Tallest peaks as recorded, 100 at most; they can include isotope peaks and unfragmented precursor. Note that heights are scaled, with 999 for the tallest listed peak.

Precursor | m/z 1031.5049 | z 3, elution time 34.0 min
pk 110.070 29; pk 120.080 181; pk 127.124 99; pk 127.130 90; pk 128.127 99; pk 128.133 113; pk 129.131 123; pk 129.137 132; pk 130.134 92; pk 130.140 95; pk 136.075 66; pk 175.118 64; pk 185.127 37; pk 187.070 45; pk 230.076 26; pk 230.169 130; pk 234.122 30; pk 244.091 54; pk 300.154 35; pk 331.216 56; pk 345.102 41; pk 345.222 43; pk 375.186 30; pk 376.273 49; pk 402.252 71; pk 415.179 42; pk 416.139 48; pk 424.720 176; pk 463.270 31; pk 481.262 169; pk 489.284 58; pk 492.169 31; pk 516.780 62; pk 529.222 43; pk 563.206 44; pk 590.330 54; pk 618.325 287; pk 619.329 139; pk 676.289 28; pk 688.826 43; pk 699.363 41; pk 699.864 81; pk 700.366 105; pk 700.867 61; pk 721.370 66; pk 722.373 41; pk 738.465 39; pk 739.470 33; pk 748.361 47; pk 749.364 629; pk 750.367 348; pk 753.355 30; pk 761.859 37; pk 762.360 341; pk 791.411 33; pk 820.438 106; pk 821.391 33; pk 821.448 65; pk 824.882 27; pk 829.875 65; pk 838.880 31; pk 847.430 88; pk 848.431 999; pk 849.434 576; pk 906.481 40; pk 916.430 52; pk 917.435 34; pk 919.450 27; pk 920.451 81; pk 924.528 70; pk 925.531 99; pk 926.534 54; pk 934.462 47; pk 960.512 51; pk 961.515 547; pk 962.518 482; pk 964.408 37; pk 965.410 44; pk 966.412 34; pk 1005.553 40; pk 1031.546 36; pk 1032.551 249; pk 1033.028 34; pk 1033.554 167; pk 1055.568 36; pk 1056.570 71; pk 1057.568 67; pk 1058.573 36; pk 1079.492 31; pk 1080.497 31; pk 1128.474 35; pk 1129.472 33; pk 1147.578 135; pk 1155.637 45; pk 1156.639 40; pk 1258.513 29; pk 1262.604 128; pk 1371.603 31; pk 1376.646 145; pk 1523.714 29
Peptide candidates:
1. (tmt)-ILGPGAGEMVNEAALALEYGASC(cam)EDVAR (probable)
PTMs: a TMT 6/10/11-plex tag on the N-terminus and carbamidomethylation on C23; Chemical formula: C129[13C]4H215N34[15N]O45S2; Monoisotopic mass: 3091.5157 Da; Intensity explained: 14%; Bonds covered: 6 of 27; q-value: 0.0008; Observed mass: 3091.493 Da; Termini: one end was not made by the enzyme; Stretches of unproven order: I1-A6, G7-E8, V10-Y19, G20-D25, V26-A27
Labelled peaks: y1+ = 175.118; y3+ = 345.222; y9+ = 964.408; b6+ = 738.465; b8+ = 924.528; b9+ = 1055.568; y12-H2O++ = 676.289; immonium Y = 136.075; cleaved tag = 230.169; tag reporter = 127.124; tag reporter = 127.130; tag reporter = 128.127; tag reporter = 128.133; tag reporter = 129.131; tag reporter = 129.137; tag reporter = 130.134; tag reporter = 130.140; b6+ iso1 = 739.470; y9+ iso1 = 965.410; y9+ iso2 = 966.412

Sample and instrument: Enzyme: trypsin. Peptides were fragmented with HCD.